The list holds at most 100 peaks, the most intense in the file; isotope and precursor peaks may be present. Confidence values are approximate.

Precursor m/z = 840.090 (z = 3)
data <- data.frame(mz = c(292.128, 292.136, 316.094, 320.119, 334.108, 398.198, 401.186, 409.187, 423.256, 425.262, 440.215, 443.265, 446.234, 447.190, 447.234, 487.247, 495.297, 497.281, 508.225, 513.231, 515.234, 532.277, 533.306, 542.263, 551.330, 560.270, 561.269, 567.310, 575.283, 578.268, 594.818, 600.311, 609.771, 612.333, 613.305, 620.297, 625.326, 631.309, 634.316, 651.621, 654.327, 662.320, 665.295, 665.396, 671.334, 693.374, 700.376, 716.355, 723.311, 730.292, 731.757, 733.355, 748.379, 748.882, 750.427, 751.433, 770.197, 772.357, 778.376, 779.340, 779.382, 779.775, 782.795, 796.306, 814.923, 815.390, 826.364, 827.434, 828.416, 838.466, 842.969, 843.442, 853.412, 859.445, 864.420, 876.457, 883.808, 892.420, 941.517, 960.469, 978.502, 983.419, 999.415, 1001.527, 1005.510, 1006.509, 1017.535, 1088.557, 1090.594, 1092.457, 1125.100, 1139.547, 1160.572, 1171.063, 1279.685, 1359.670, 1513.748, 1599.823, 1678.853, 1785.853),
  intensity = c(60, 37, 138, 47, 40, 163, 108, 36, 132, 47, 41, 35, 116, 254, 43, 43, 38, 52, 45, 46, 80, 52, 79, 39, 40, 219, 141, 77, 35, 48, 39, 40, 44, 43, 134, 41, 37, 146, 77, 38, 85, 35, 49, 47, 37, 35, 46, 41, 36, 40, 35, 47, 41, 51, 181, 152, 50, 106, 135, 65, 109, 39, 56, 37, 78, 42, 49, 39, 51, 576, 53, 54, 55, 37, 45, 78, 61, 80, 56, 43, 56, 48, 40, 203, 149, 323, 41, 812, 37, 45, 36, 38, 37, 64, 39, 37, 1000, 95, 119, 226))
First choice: EGM(ox)ILAFGGLPGDGVSYSSIQYLK
Posterior probability: 0.99
Also possible: -
Modified residues: oxidation on M3; Formula: C114H176N26O36S; Calculated monoisotopic mass: 2517.2461 Da; Explained intensity: 52%; Cleavages seen: 12 of 23; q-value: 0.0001; Stretches of unproven order: E1-M3, P11-G12, D13-V15, S18-Q21, Y22-K24
Matched peaks: 1513.748: y14, 1088.557: y9, 838.466: y7, 447.190: b4, 560.270: b5, 1001.527: y8, 1005.510: b10, 631.309: b6, 561.269: b5 isotope, 316.094: b3-H2O, 778.376: b7, 613.305: b6-H2O, 423.256: y3, 779.382: b7 isotope, 892.420: b9, 533.306: y4-H2O, 567.310: b6-CH4SO, 292.128: internal QY, 532.277: a5, 748.882: y14-H2O²⁺ isotope, 828.416: b9-CH4SO, 513.231: internal PGDGVS, 864.420: a9, 748.379: y14-H2O²⁺, 334.108: b3, 542.263: b5-H2O, 1359.670: y12, 671.334: y12-H2O²⁺

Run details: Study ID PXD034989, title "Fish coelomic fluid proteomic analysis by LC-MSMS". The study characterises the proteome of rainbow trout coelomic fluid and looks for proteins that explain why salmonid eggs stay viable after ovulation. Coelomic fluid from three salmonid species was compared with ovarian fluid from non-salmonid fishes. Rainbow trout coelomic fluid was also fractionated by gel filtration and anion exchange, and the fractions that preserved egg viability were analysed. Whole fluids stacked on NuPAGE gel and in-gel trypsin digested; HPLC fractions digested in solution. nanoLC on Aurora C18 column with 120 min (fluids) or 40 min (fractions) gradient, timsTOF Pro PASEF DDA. Protein cleavage by trypsin. Run on timsTOF Pro.